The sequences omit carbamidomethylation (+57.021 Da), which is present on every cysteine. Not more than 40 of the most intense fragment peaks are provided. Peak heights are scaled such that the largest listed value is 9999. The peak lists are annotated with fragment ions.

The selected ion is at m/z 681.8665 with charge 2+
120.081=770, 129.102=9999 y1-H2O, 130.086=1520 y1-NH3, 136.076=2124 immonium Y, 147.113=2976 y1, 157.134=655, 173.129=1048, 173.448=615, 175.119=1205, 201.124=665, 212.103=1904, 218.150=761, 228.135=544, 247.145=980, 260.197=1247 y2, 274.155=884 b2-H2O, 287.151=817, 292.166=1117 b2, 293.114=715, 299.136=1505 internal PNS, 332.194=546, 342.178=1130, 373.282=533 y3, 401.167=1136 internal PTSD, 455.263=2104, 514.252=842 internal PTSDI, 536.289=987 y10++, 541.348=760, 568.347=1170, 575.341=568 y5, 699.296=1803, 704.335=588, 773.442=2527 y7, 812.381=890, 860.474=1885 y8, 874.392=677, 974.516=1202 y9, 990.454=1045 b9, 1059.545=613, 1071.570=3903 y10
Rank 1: KYPNSPTSDIIK (99%)
Modified residues: none
Calculated monoisotopic mass: 1361.7191 Da
Error: -0.5 ppm
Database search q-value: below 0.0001
From protein: Tetratricopeptide repeat protein (HMPREF0397_1322, D5RDN7)
Protein positions: 502-513

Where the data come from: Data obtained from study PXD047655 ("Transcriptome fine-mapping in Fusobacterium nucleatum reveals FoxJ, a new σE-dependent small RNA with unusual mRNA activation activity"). Sample organism: Fusobacterium nucleatum subsp. nucleatum ATCC 23726. Recorded for this sample: strain: ATCC 23726; material: cells; genome: NZ_CP028109.1. The protein sample was treated with trypsin for digestion. Precursors were fragmented using HCD; instrument: Orbitrap Fusion.